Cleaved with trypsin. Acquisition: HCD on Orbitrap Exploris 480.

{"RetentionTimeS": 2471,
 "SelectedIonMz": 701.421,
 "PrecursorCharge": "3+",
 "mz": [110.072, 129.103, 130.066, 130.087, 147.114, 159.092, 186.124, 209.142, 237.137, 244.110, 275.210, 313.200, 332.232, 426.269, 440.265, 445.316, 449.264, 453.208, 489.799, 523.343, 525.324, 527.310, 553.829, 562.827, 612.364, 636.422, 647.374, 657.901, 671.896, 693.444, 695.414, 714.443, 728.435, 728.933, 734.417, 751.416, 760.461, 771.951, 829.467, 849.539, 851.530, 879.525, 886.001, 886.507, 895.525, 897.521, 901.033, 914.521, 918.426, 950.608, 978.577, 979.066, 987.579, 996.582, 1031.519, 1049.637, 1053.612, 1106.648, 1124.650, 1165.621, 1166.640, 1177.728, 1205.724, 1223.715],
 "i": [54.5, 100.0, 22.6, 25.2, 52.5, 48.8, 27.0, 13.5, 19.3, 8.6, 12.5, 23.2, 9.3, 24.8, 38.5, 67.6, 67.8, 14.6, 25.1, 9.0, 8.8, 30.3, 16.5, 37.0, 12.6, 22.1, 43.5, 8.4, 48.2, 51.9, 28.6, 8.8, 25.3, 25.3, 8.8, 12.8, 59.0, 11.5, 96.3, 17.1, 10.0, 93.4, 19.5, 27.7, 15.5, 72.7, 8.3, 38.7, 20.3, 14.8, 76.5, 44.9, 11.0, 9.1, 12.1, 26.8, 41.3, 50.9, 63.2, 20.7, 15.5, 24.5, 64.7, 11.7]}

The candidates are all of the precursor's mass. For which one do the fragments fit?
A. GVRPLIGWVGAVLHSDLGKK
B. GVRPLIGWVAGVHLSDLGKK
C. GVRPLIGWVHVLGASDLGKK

Chosen: B (GVRPLIGWVAGVHLSDLGKK).

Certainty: 0.99
What each peak is:
y(1) 147.114
y(2) 275.210
y(3) 332.232
y(4) 445.316
y(6) 647.374
y(7) 760.461
y(8) 897.521
y(8)++ 449.264
y(9) 996.582
y(10) 1053.612
y(10)++ 527.310
y(11) 1124.650
y(11)++ 562.827
y(12) 1223.715
y(12)++ 612.364
y(17)++ 895.525
b(3) 313.200
b(5) 523.343
b(6) 636.422
b(7) 693.444
b(8) 879.525
b(8)++ 440.265
b(9)++ 489.799
b(10) 1049.637
b(10)++ 525.324
b(11) 1106.648
b(11)++ 553.829
b(12) 1205.724
b(13)++ 671.896
b(14)++ 728.435
b(15)++ 771.951
b(16)++ 829.467
b(17)++ 886.001
b(18)++ 914.521
y(1)-NH3 130.087
a(2) 129.103
a(8) 851.530
a(12) 1177.728
precursor-H2O+++ 695.414
int(GK) 186.124
int(VH-CO) 209.142
int(VH) 237.137
int(GW) 244.110
int(HLSD) 453.208
imm H 110.072
imm W 159.092
b(14)++ isotope 728.933
b(17)++ isotope 886.507